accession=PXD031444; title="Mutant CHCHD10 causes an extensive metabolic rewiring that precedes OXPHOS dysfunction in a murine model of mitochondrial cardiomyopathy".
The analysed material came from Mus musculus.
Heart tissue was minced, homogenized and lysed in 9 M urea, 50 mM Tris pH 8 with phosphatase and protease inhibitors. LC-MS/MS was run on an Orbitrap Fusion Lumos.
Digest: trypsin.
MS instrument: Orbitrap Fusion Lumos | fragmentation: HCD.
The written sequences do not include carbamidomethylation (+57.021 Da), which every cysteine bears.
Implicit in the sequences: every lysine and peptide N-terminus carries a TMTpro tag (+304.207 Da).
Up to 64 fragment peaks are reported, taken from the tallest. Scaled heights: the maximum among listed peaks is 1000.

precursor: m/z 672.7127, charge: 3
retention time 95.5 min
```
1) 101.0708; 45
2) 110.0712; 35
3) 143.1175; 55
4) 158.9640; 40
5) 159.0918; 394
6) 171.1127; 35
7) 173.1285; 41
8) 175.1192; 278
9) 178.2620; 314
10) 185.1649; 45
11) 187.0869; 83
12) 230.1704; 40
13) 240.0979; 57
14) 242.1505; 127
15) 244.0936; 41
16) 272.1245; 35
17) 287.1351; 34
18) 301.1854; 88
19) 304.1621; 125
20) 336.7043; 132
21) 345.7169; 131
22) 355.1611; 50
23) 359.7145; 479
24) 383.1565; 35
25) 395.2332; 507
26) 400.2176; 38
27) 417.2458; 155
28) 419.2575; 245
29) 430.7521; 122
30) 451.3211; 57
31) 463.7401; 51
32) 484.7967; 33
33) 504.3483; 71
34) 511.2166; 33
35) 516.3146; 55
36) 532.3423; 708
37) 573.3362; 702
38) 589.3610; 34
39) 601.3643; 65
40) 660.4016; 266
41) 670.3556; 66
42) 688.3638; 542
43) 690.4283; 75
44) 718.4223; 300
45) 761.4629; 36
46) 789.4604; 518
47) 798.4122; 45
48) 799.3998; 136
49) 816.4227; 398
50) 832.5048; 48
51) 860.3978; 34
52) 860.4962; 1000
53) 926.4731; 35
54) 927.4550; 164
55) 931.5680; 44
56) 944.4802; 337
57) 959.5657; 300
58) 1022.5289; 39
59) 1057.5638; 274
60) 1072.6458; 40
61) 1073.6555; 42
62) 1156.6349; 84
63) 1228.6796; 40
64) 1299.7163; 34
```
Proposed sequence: NLWAAVLQQN[+0.9840]GVLER
Assignment confidence: 99%
Alternatives: none in contention
PTMs: deamidation on N10
Chemical formula: C84[13C]7H147N23[15N]2O26
Theoretical neutral mass: 2015.1125 Da
Error: +1.9 ppm
Cleavages seen: 14 of 14
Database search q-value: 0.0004
Organism: Mus musculus
Neutral mass: 2015.116 Da
Peak annotations: 101.0708 = immonium Q; 143.1175 = int. AV-CO; 159.0918 = immonium W; 171.1127 = int. AV; 175.1192 = y1; 242.1505 = int. LQ; 244.0936 = int. QN[+0.9840]; 272.1245 = int. N[+0.9840]GV; 287.1351 = y2-NH3; 304.1621 = y2; 400.2176 = y3-NH3; 417.2458 = y3; 419.2575 = b1; 463.7401 = y8-H2O²⁺; 504.3483 = a2; 516.3146 = y4; 532.3423 = b2; 573.3362 = y5; 670.3556 = y6-H2O; 688.3638 = y6; 690.4283 = a3; 718.4223 = b3; 761.4629 = a4; 789.4604 = b4; 798.4122 = y7-H2O; 799.3998 = y7-NH3; 816.4227 = y7; 832.5048 = a5; 860.4962 = b5; 926.4731 = y8-H2O; 927.4550 = y8-NH3; 931.5680 = a6; 944.4802 = y8; 959.5657 = b6; 1057.5638 = y9; 1072.6458 = b7; 1073.6555 = b7+i; 1156.6349 = y10